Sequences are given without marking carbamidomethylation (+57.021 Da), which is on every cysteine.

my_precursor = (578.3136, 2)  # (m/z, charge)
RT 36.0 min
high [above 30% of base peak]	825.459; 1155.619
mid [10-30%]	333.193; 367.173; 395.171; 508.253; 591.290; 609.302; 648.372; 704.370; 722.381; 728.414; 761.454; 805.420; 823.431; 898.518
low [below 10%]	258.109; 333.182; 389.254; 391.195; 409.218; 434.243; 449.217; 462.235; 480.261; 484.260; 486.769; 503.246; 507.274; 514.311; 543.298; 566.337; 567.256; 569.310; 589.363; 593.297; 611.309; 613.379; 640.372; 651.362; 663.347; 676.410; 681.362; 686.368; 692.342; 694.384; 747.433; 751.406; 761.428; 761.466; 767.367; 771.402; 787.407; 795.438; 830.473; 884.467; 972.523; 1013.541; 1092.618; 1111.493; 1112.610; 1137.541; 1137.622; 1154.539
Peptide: AADHLTITWK, very strong, 99%
PTMs: none
Molecular formula: C53H82N14O15
Calculated monoisotopic mass: 1154.6084 Da
Explained intensity: 57%
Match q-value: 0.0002
Order not shown by the fragments: W9-K10
Peak assignments: b(3) = 258.11, y(2) = 333.19, a(4) = 367.17, b(4) = 395.17, y(3) = 434.24, a(5) = 480.26, y(8)++ = 507.27, b(5) = 508.25, p-H2O++ = 569.31, b(6)-H2O = 591.29, b(6) = 609.30, y(5) = 648.37, b(7)-H2O = 704.37, b(7) = 722.38, y(6) = 761.45, a(8) = 795.44, b(8)-H2O = 805.42, b(8) = 823.43, y(7) = 898.52, y(8) = 1013.54, p = 1155.62

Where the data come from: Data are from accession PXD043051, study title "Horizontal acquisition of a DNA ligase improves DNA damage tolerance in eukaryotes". Sample from Adineta vaga. Experimental condition: material: whole animal soluble protein extract. Protein cleavage by trypsin. Instrument | timsTOF Pro.